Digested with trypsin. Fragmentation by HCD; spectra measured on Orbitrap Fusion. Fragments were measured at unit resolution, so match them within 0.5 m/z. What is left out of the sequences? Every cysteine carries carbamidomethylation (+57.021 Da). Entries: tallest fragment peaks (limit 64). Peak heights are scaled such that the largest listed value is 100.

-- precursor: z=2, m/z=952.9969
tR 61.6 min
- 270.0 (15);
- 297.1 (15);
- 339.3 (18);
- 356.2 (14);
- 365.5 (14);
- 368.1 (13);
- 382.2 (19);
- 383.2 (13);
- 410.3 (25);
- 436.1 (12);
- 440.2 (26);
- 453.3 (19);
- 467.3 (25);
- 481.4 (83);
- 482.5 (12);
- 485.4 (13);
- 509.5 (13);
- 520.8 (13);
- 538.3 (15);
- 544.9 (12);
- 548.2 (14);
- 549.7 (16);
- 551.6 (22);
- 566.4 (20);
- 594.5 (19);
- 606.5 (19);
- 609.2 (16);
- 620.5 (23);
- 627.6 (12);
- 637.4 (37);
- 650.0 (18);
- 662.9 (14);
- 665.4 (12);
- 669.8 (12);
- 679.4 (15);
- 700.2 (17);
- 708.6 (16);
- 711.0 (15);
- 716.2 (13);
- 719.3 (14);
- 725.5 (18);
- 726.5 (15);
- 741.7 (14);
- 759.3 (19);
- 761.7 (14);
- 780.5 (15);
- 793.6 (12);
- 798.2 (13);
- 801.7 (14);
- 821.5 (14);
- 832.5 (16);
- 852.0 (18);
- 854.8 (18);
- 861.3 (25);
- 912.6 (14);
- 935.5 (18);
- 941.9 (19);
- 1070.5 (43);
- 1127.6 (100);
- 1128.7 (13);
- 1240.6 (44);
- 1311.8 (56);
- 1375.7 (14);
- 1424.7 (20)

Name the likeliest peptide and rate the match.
{"ALGPAAIALGESEGLDGHAR": "99%"}

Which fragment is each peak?
y4 at 440.2 | y7 at 725.5 | y10 at 1070.5 | y11 at 1127.6 | y12 at 1240.6 | y13 at 1311.8 | y14 at 1424.7 | y17²⁺ at 832.5 | y18²⁺ at 861.3 | b4 at 339.3 | b5 at 410.3 | b6 at 481.4 | b7 at 594.5 | b8 at 665.4 | y5-NH3 at 538.3 | a5 at 382.2 | a6 at 453.3 | a7 at 566.4 | a8 at 637.4 | b6 iso1 at 482.5 | y11 iso1 at 1128.7